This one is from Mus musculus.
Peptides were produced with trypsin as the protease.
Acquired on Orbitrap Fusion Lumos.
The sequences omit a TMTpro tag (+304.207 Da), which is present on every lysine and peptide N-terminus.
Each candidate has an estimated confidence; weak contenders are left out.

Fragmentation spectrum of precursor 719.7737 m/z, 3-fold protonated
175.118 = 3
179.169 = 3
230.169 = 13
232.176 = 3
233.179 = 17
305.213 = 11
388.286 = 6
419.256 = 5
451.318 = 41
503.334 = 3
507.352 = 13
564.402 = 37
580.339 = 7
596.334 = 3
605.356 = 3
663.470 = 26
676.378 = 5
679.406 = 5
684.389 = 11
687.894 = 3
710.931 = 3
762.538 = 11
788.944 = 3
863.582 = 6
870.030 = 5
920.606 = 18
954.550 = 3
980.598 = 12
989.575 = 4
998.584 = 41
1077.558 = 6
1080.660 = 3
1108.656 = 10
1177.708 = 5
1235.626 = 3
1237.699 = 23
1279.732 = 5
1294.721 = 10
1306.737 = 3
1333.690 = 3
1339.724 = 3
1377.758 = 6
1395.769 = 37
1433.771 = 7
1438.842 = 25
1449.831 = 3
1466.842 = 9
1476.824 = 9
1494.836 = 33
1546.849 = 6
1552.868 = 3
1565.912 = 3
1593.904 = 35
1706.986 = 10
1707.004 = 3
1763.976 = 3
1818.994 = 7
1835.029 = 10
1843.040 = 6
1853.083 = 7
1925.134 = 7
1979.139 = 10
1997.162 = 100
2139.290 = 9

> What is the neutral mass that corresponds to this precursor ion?
(m/z − 1.00728) × 3 = 2156.299 Da.

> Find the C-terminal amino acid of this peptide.
It is lysine (K).

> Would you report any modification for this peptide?
No modification to report.

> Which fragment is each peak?
305.213 [intact tag], 419.256 [b1], 451.318 [y1], 564.402 [y2], 663.470 [y3], 762.538 [y4], 788.944 [b9-NH3++], 863.582 [y5], 870.030 [y10++], 920.606 [y6], 980.598 [b3], 1080.660 [a4], 1108.656 [b4], 1177.708 [y8], 1237.699 [b5], 1294.721 [b6], 1306.737 [y9], 1377.758 [b7-H2O], 1395.769 [b7], 1466.842 [a8], 1476.824 [b8-H2O], 1494.836 [b8], 1565.912 [a9], 1593.904 [b9], 1706.986 [b10]

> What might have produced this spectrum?
1) NKEQEGTVVLK [high, 99%]

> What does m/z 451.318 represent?
m/z 451.318 represents y1, namely the last residue (K), charge 1+.